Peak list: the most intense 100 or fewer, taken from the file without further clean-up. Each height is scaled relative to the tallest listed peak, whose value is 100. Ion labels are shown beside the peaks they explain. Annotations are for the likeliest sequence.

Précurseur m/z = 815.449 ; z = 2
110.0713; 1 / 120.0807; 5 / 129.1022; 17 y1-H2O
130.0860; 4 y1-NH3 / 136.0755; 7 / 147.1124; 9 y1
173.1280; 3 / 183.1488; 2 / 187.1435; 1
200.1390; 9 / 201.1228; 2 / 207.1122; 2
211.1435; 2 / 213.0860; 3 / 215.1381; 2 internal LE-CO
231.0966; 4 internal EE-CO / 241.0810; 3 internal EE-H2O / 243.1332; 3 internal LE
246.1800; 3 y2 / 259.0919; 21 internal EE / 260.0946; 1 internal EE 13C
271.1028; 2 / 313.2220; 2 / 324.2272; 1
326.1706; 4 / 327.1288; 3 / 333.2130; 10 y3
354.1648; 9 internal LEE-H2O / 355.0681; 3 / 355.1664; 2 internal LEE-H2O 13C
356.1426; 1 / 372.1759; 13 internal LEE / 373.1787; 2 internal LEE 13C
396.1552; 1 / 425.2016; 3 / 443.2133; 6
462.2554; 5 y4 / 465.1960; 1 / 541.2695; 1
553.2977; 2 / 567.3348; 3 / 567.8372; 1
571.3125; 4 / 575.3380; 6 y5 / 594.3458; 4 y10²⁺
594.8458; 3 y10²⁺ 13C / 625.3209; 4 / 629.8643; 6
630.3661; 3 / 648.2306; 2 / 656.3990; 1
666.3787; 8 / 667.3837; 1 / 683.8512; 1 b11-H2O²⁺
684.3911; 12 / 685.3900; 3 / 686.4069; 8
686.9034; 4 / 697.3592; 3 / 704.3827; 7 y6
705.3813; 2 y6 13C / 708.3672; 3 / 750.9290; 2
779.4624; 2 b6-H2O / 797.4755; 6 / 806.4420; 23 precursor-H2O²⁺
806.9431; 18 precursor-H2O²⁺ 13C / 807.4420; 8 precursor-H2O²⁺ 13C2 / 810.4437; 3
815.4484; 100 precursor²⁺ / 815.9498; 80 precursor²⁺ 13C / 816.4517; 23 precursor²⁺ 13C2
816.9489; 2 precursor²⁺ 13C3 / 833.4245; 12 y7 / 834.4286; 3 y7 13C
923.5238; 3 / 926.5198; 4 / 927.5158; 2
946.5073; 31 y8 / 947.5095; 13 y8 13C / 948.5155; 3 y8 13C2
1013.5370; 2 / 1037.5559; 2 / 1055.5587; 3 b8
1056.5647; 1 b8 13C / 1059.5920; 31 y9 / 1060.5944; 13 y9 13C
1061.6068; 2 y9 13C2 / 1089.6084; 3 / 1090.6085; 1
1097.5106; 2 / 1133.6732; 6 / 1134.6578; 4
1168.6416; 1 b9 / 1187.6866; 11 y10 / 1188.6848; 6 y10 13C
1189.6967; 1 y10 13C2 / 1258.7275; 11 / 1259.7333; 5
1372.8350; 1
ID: (carb)-RENKILEEIESVK
Chance of being right: 90%
Alternatives: -

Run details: The sample comes from Homo sapiens. The fragments were produced by HCD.